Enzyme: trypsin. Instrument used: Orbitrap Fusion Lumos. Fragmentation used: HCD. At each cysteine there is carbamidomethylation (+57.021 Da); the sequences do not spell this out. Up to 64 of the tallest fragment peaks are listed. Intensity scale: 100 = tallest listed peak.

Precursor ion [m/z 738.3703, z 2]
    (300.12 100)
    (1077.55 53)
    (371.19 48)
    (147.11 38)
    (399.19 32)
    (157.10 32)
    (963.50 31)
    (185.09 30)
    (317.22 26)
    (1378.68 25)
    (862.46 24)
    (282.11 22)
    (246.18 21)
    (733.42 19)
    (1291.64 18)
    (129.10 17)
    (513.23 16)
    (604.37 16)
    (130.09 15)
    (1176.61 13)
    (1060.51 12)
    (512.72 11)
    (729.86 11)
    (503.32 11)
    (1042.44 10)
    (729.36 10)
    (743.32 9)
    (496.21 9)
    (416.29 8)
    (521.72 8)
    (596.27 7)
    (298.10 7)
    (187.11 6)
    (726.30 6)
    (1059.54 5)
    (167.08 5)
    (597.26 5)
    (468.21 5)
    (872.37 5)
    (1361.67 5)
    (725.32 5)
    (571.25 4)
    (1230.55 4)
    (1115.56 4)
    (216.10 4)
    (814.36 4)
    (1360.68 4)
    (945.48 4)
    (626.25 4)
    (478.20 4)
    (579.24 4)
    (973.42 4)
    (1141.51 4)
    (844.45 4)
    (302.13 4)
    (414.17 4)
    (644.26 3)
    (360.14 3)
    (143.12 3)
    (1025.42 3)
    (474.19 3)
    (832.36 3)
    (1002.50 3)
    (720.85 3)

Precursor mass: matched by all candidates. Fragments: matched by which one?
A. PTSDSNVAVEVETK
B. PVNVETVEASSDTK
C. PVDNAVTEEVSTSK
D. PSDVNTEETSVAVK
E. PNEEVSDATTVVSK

D, PSDVNTEETSVAVK. Counting the matched b and y ions gives 2 for A, 2 for B, 2 for C, 20 for D and 2 for E.

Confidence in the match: firm, 99%
Assigned peaks: y_1+ +K = 147.11; y_2+ +V = 246.18; y_3+ +A = 317.22; y_4+ +V = 416.29; y_5+ +S = 503.32; y_6+ +T = 604.37; y_7+ +E = 733.42; y_8+ +E = 862.46; y_9+ +T = 963.50; y_10+ +N = 1077.55; y_11+ +V = 1176.61; y_12+ +D = 1291.64; y_13+ +S = 1378.68; b_2+ +PS = 185.09; b_3+ +D = 300.12; b_4+ +V = 399.19; b_5+ +N = 513.23; b_7+ +TE = 743.32; b_8+ +E = 872.37; b_12+ = 1230.55; y_1-H2O+ = 129.10; y_1-NH3+ = 130.09; y_8-H2O+ = 844.45; y_10-H2O+ = 1059.54; y_13-H2O+ = 1360.68; b_2-H2O+ = 167.08; b_3-H2O+ = 282.11; b_5-NH3+ = 496.21; b_6-H2O+ = 596.27; b_6-NH3+ = 597.26; b_7-H2O+ = 725.32; b_7-NH3+ = 726.30; b_10-H2O+ = 1042.44; b_11-H2O+ = 1141.51; a_2+ = 157.10; a_4+ = 371.19; parent-H2O++ = 729.36; parent-NH3++ = 729.86; internal-SV = 187.11; internal-NT = 216.10; internal-TEE = 360.14; internal-NTEE = 474.19; y_13-H2O+ iso1 = 1361.67